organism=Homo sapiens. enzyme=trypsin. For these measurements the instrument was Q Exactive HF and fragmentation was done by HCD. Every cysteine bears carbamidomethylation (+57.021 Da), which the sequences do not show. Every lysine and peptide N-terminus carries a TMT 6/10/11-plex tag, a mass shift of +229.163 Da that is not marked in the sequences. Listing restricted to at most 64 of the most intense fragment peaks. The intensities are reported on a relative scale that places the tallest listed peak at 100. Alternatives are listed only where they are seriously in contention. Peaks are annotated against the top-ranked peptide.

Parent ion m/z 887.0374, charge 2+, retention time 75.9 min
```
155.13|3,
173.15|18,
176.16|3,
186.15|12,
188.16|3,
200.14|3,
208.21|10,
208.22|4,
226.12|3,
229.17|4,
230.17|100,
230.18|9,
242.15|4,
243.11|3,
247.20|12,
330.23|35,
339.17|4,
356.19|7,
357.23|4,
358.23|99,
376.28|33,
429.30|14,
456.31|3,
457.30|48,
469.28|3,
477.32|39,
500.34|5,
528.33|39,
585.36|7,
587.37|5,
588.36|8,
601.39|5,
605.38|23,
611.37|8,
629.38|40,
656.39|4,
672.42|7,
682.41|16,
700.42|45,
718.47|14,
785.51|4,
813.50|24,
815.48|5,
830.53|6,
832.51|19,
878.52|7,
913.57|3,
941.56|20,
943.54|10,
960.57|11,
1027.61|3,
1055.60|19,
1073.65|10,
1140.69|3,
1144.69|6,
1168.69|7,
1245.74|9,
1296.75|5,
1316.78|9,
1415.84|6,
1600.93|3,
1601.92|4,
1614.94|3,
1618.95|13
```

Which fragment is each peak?
tag ion (230.17) | internal-LQ (242.15) | internal-QN (243.11) | a1 (330.23) | internal-LQN (356.19) | b1 (358.23) | y1 (376.28) | a2 (429.30) | b2 (457.30) | internal-LQNL (469.28) | y2 (477.32) | a3 (500.34) | b3 (528.33) | y3-H2O (587.37) | y3-NH3 (588.36) | a4 (601.39) | y3 (605.38) | b4-H2O (611.37) | b4 (629.38) | a5 (672.42) | b5-H2O (682.41) | b5 (700.42) | y4 (718.47) | a6 (785.51) | b6 (813.50) | y5-NH3 (815.48) | y5 (832.51) | precursor-NH3++ (878.52) | a7 (913.57) | b7 (941.56) | y6-NH3 (943.54) | y6 (960.57) | a8 (1027.61) | b8 (1055.60) | y7 (1073.65) | a9 (1140.69) | y8 (1144.69) | b9 (1168.69) | y9 (1245.74) | b10 (1296.75) | y10 (1316.78) | y11 (1415.84)

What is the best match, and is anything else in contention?
QVATALQNLQTK
ID confidence: near certain, 99%

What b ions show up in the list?
b1, b2, b3, b4, b5, b6, b7, b8, b9 and b10.

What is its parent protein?
Vinculin (VCL, P18206), residues 465 to 476.

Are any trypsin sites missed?
Missed cleavages: none.

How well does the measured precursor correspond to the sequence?
+2.3 ppm, based on a calculated m/z of 887.0354.